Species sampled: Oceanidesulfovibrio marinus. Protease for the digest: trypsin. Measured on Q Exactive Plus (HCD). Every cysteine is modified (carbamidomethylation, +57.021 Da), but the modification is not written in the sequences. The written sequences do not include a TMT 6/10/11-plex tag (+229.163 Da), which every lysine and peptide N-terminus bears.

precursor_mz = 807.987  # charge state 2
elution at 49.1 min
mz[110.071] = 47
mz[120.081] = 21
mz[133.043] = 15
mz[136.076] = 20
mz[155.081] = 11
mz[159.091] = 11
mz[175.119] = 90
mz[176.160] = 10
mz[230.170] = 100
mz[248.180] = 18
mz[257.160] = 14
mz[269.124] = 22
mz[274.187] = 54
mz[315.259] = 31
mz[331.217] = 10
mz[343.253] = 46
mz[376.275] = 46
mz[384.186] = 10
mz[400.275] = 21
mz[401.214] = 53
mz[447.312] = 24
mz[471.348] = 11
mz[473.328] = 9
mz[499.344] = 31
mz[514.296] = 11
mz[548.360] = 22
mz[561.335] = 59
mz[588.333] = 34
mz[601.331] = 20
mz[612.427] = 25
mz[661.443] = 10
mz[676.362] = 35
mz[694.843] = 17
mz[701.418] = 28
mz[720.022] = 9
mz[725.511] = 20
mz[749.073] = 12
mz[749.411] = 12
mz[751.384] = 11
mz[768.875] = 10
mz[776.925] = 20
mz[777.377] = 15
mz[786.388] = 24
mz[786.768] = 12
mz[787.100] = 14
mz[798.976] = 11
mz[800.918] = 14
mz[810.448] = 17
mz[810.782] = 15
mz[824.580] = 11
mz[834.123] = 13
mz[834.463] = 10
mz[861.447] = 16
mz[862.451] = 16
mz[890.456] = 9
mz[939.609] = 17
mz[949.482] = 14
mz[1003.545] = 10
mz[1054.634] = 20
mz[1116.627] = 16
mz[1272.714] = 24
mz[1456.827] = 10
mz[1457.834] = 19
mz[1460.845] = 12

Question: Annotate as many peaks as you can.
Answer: 175.119 = y1+, 230.170 = tag ion, 257.160 = y2-NH3+, 274.187 = y2+, 315.259 = a1+, 343.253 = b1+, 400.275 = b2+, 471.348 = a3+, 499.344 = b3+, 561.335 = y5+, 612.427 = b4+, 676.362 = y6+, 725.511 = b5+, 798.976 = prec-H2O++, 824.580 = b6+, 890.456 = y8+, 939.609 = b7+, 1003.545 = y9+, 1054.634 = b8+, 1116.627 = y10+, 1272.714 = y12+

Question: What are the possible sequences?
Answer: {"IGVLIVDDSTVVR": "99%"}
Likely interfering peptide: TWAICSPGNVEDM(+15.99)LSLPER [z=3] - 401.214 = y3+, 514.296 = y4+, 588.333 = b3+, 601.331 = y5+, 701.418 = b4+, 861.447 = b5+